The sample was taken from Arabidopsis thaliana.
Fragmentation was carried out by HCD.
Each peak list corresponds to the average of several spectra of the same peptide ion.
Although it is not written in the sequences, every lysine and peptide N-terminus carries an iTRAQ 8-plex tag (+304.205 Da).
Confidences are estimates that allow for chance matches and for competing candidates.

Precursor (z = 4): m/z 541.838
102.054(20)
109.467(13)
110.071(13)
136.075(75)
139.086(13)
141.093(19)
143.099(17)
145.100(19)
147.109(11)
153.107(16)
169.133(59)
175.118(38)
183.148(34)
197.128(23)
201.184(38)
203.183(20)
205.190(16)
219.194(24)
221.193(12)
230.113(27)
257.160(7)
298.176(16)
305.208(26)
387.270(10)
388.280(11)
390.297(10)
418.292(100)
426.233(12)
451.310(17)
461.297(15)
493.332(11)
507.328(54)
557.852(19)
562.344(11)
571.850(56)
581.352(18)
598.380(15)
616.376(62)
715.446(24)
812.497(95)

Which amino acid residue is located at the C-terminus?
That is arginine (R).

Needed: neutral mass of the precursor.
Computed: 2163.323 Da. Method: (m/z − 1.00728) × 4.

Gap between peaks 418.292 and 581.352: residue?
Gap of 163.060 observed, consistent with residue mass 163.063 for tyrosine (Y).

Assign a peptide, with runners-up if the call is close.
LYKEPIPVTQLVR
Match confidence: 99%
Competing matches: none

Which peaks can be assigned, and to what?
ion	m/z
b(1)	418.292
y(7)	812.497
immonium Y	136.075
y(5)	616.376
internal PV-CO	169.133
b(4)(2+)	571.850
b(3)(2+)	507.328
y(1)	175.118
internal TQ	230.113
intact tag	305.208
y(6)	715.446
internal PV	197.128
immonium E	102.054
b(2)	581.352
internal PVT	298.176
y(5)-H2O	598.380
internal PVTQ	426.233
internal KE	562.344
y(3)	387.270
a(1)	390.297
y(2)-NH3	257.160

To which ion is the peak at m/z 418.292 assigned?
At m/z 418.292 the ion is b(1), which denotes the first residue (L), charge 1+.

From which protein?
Proteasome subunit alpha type-2-A (PAB1, O23708), residues 100 to 112; number of other genes with the same peptide: 1.

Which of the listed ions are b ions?
b1, b2, b3 and b4.

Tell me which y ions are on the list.
y1, y3, y5, y6 and y7.